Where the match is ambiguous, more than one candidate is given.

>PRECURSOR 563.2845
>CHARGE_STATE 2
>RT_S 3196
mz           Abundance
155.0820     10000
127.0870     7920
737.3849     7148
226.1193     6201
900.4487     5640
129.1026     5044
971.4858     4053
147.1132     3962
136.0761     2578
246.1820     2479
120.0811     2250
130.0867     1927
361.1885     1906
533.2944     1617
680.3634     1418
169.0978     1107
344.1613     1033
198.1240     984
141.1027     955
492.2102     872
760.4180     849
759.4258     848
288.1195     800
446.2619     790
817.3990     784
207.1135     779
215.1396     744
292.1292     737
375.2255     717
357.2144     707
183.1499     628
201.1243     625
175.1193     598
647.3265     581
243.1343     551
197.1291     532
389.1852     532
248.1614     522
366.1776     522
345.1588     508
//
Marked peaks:
- y1, 147.1132
- y2, 246.1820
- y3, 375.2255
- y4, 446.2619
- y5, 533.2944
- y6, 680.3634
- y7, 737.3849
- y8, 900.4487
- y9, 971.4858
- b2, 155.0820
- b3, 226.1193
- b4, 389.1852
- y1-18, 129.1026
- y1-17, 130.0867
- y3-18, 357.2144
- a2, 127.0870
- a3, 198.1240
- a4, 361.1885
- internal-PA-28, 141.1027
- internal-PA, 169.0978
- internal-SAE, 288.1195
- internal-AYG, 292.1292
- Imm-F, 120.0811
- Imm-Y, 136.0761
Assignment: GPAYGFSAEVK
Confidence in the match: very high
Mods: none | Elemental formula: C52H76N12O16 | Monoisotopic mass: 1124.5502 Da | Matched intensity: 87% | Backbone bonds with an ion: 9 of 10 | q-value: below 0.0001 | Protein match: Calponin (cnn2, A0A8M9Q784) | Position in protein: 8-18 | Precursor neutral mass: 1124.554 Da | Residues the ladder does not order: G1-P2

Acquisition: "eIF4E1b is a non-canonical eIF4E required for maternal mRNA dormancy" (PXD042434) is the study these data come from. The material is from Danio rerio. The protein sample was treated with trypsin for digestion. The peptide ions were fragmented by HCD.